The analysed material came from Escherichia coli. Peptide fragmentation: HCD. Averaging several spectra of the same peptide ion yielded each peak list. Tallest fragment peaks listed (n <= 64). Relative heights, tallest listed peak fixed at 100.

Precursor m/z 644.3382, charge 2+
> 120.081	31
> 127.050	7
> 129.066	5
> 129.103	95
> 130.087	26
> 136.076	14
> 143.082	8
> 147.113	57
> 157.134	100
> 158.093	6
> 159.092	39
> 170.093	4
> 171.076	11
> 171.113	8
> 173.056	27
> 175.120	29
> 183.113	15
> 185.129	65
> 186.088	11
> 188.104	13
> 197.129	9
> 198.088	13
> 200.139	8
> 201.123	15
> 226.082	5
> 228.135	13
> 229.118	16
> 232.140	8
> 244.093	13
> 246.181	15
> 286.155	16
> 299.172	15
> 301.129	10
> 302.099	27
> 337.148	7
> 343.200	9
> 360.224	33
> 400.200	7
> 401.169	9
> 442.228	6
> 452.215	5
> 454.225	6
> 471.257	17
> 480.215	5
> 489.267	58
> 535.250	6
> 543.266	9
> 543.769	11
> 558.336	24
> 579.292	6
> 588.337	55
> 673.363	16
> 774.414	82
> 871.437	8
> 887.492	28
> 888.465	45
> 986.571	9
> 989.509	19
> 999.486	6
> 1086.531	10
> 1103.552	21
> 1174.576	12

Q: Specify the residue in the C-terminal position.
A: K (lysine).

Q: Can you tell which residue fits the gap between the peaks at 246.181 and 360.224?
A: The observed gap, 114.043, agrees with the residue mass of asparagine (N), 114.043.

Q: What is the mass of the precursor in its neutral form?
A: 1286.662 Da; that is (m/z − 1.00728) times 2.

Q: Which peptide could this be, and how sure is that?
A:
  LANTNWVENVK | 99%

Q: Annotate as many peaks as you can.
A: 129.103 = y(1)-H2O, 130.087 = y(1)-NH3, 147.113 = y(1), 157.134 = a(2), 158.093 = AN-CO internal, 159.092 = imm(W), 185.129 = b(2), 186.088 = AN internal, 201.123 = VE-CO internal, 226.082 = EN-H2O internal, 229.118 = VE internal, 244.093 = EN internal, 246.181 = y(2), 286.155 = y(5)-NH3(2+), 299.172 = b(3), 301.129 = NW internal, 343.200 = y(3)-NH3, 360.224 = y(3), 400.200 = NWV internal, 442.228 = VENV internal, 471.257 = y(4)-H2O, 489.267 = y(4), 543.769 = y(9)-NH3(2+), 588.337 = y(5), 774.414 = y(6), 871.437 = y(7)-NH3, 888.465 = y(7), 989.509 = y(8), 1086.531 = y(9)-NH3, 1103.552 = y(9)